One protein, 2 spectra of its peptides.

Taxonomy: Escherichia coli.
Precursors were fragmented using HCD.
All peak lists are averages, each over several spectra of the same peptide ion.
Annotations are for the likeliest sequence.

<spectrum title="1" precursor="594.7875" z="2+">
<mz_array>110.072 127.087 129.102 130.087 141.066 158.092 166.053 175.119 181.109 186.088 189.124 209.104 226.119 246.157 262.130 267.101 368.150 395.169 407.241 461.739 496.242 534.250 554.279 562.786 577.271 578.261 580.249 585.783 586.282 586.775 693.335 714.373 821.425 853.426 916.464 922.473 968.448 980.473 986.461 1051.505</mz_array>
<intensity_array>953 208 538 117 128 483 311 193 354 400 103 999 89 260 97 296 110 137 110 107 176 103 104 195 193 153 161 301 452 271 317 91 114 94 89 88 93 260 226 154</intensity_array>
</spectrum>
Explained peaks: b2 209.10, H immonium 110.07, int NA-CO 158.09, precursor-NH3^2+ 586.28, int NA 186.09, a2 181.11, b7 693.34, y1 166.05, precursor-H2O^2+ 585.78, y2 267.10, precursor-NH3^2+ isotope 586.78, y9 980.47, precursor-CH4SO^2+ 562.79, y4 496.24, b6 580.25, y10 1051.51, b4 395.17, b8 821.43, y3 368.15, b9^2+ 461.74, b3-H2O 262.13, y9-CH4SO 916.46, b9 922.47
Peptide: HAADNALKTTM(ox), probability 99%

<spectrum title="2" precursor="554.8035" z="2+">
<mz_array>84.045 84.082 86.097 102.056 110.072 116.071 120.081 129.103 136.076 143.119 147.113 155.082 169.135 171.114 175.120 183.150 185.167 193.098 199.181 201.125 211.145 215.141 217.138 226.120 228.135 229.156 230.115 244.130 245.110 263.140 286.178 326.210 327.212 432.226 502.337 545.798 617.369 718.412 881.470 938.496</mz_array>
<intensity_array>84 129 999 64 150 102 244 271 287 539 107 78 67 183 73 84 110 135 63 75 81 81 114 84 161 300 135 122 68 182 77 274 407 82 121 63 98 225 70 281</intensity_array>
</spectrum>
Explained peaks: L/I immonium 86.10, a2 143.12, Y immonium 136.08, y8 938.50, y6 718.41, b2 171.11, b3 228.14, y4 502.34, y5 617.37, int IT 215.14, y1 175.12, y7 881.47, precursor-H2O^2+ 545.80
Peptide: GLGYTDLITR, probability 99%

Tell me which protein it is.
D-alanine--D-alanine ligase A (ddlA, P0A6J8).

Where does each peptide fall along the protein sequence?
GLGYTDLITR (336-345), HAADNALKTTM (354-364).

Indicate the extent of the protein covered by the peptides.
The protein has 364 residues and they cover 21 of them (6%).